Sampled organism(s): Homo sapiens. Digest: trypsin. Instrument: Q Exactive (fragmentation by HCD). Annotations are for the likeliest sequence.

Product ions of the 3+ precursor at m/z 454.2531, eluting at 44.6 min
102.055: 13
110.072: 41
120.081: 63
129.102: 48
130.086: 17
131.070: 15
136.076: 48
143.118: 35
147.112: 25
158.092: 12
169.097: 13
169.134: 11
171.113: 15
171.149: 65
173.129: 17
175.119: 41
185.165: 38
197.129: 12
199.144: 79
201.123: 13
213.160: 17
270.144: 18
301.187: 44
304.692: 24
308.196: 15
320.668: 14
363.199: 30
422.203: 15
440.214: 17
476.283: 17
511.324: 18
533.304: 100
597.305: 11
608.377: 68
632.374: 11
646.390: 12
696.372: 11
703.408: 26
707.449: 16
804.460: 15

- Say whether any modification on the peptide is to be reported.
  No modifications to list.

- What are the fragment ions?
  533.304 = y5, 175.119 = y1, 363.199 = y3, 703.408 = y7, 270.144 = b3, 476.283 = y4, 440.214 = b5-H2O, 804.460 = y8, 169.097 = b2, 646.390 = y6, 158.092 = y1-NH3

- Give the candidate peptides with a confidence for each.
  PATSTVTGLGLSTR
Probability correct: 99%